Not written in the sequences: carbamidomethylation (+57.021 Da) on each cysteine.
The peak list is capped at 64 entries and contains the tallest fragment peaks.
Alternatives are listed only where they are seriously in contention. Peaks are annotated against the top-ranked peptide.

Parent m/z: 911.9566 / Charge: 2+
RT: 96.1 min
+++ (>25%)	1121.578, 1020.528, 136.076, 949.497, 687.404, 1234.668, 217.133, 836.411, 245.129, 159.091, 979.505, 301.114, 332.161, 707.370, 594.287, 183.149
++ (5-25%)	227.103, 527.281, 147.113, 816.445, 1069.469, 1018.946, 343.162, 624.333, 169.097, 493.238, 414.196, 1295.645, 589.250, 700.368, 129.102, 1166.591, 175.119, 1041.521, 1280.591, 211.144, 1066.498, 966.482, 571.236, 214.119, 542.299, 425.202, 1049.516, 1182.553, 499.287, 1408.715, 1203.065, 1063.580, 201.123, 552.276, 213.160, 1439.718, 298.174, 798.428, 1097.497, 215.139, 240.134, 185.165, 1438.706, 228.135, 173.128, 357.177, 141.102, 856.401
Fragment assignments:
175.119: y1
245.129: y2-NH3
332.161: y3-NH3
493.238: y5
571.236: b6-H2O
589.250: b6
594.287: y6
707.370: y7
836.411: y8
856.401: b9-H2O
949.497: y9
1020.528: y10
1121.578: y11
1234.668: y12
Sequences that fit:
  GSEDSLLTALELTSGSSR [99%]
Molecular formula: C74H127N21O32 | Calculated mass: 1821.8956 Da | Precursor error: +1.7 ppm | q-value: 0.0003 | Protein's organism: Giardia intestinalis | Observed mass: 1821.899 Da

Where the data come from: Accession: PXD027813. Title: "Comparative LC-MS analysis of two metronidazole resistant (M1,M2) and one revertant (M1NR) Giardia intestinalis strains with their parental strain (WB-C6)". organism=Giardia lamblia ATCC 50803. Sample details: material: trophozoite cells; medium: TYI-S-33; strain: WB-C6; genotype: parental, metronidazole sensitive. Protease used: trypsin. Run on Q Exactive Plus, fragmented with HCD.